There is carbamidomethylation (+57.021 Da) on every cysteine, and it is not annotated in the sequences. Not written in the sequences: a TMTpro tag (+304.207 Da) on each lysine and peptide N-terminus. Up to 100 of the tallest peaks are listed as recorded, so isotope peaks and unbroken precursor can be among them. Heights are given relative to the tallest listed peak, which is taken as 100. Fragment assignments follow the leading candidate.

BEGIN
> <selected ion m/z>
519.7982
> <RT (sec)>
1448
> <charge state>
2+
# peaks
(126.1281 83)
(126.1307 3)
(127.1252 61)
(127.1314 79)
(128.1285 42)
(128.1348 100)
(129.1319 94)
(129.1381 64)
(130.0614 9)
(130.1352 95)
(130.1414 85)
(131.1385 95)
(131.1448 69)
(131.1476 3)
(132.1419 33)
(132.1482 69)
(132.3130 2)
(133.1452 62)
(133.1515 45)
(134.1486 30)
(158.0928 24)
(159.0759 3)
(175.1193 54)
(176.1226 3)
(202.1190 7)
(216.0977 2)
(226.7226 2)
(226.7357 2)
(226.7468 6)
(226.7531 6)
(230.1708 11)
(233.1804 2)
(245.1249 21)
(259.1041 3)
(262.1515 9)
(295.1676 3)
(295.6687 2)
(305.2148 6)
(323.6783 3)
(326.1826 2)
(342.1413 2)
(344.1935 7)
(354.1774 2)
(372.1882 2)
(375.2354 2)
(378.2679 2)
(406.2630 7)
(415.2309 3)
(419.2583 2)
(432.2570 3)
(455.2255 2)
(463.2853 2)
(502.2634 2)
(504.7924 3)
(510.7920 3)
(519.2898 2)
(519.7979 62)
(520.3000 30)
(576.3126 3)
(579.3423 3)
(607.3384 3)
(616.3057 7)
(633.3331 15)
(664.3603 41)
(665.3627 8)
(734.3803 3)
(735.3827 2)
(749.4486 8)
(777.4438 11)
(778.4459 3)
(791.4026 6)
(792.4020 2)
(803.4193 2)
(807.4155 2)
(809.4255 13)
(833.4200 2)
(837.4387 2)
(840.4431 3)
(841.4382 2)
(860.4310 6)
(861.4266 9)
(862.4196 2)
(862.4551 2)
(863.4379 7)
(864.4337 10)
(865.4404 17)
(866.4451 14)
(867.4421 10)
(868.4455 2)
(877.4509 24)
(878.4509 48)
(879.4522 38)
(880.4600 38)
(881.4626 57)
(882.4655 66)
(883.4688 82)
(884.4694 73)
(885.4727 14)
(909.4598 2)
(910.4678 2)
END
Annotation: 175.1193 is y1; 262.1515 is y2; 375.2354 is y3; 432.2570 is y4; 576.3126 is y6; 633.3331 is y7; 406.2630 is b1; 463.2853 is b2; 607.3384 is b4; 664.3603 is b5; 777.4438 is b6; 158.0928 is y1-17; 245.1249 is y2-17; 415.2309 is y4-17; 502.2634 is y5-17; 616.3057 is y7-17; 378.2679 is a1; 579.3423 is a4; 749.4486 is a6; 510.7920 is prec-18^2; 519.7979 is prec^2; 259.1041 is int(GGSG); 305.2148 is intact tag; 126.1281 is reporter; 126.1307 is reporter; 127.1252 is reporter; 127.1314 is reporter; 128.1285 is reporter; 128.1348 is reporter; 129.1319 is reporter; 129.1381 is reporter; 130.1352 is reporter; 130.1414 is reporter; 131.1385 is reporter; 131.1448 is reporter; 131.1476 is reporter; 132.1419 is reporter; 132.1482 is reporter; 133.1452 is reporter; 133.1515 is reporter; 134.1486 is reporter; 176.1226 is y1 isotope; 520.3000 is prec^2 isotope; 665.3627 is b5 isotope; 778.4459 is b6 isotope
Match: TGGSGLSR (high, 98%)
Formula: C36[13C]7H76N12[15N]2O15
Calculated mass: 1037.5790 Da
Mass error: +2.7 ppm
Matched intensity: 69%
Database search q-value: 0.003
Protein match: Brain-enriched guanylate kinase-associated protein (Begain, O88881)
Protein positions: 589-596
Taxon: Rattus norvegicus

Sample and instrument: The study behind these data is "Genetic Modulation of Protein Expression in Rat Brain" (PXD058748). Organism(s): Rattus norvegicus. Sample details: material: whole brain. The digest was prepared with trypsin. Spectra were acquired by HCD fragmentation; the instrument was Orbitrap Fusion.